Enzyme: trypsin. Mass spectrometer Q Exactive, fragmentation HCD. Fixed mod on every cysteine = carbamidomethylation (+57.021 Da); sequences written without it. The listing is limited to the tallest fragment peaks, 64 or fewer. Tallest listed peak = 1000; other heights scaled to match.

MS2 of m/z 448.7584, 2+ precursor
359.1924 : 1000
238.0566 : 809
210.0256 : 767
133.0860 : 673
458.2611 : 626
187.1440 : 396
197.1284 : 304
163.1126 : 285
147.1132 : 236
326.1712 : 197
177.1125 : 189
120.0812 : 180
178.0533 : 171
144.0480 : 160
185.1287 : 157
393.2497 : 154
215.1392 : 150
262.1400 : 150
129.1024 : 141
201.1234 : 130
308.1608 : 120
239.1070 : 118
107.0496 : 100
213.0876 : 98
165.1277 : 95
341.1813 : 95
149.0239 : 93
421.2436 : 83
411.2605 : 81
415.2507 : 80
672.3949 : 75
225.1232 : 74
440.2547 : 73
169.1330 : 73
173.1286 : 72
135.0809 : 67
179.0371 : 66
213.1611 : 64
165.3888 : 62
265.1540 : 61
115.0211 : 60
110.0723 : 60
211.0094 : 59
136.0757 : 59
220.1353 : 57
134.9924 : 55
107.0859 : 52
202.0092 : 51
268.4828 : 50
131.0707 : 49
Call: (-17.03)-QITIVPDK
Certainty: 99%
Lower-ranked matches: -
Modified residues: cyclisation to pyroglutamate on the N-terminus
Calculated monoisotopic mass: 895.5015 Da
Intensity explained: 36%
Order taken from the database: Q1-I2
Peaks accounted for:
359.1924 : 1000 (y3)
238.0566 : 809 (n/a)
210.0256 : 767 (n/a)
133.0860 : 673 (n/a)
458.2611 : 626 (y4)
187.1440 : 396 (n/a)
197.1284 : 304 (a2)
163.1126 : 285 (n/a)
147.1132 : 236 (y1)
326.1712 : 197 (b3)
177.1125 : 189 (n/a)
120.0812 : 180 (n/a)
178.0533 : 171 (n/a)
144.0480 : 160 (n/a)
185.1287 : 157 (n/a)
393.2497 : 154 (n/a)
215.1392 : 150 (n/a)
262.1400 : 150 (y2)
129.1024 : 141 (y1-H2O)
201.1234 : 130 (n/a)
308.1608 : 120 (b3-H2O)
239.1070 : 118 (n/a)
107.0496 : 100 (n/a)
213.0876 : 98 (n/a)
165.1277 : 95 (n/a)
341.1813 : 95 (y3-H2O)
149.0239 : 93 (n/a)
421.2436 : 83 (b4-H2O)
411.2605 : 81 (internal-TIVP)
415.2507 : 80 (n/a)
672.3949 : 75 (y6)
225.1232 : 74 (b2)
440.2547 : 73 (y4-H2O)
169.1330 : 73 (n/a)
173.1286 : 72 (n/a)
135.0809 : 67 (n/a)
179.0371 : 66 (n/a)
213.1611 : 64 (n/a)
165.3888 : 62 (n/a)
265.1540 : 61 (n/a)
115.0211 : 60 (n/a)
110.0723 : 60 (n/a)
211.0094 : 59 (n/a)
136.0757 : 59 (n/a)
220.1353 : 57 (n/a)
134.9924 : 55 (n/a)
107.0859 : 52 (n/a)
202.0092 : 51 (n/a)
268.4828 : 50 (n/a)
131.0707 : 49 (n/a)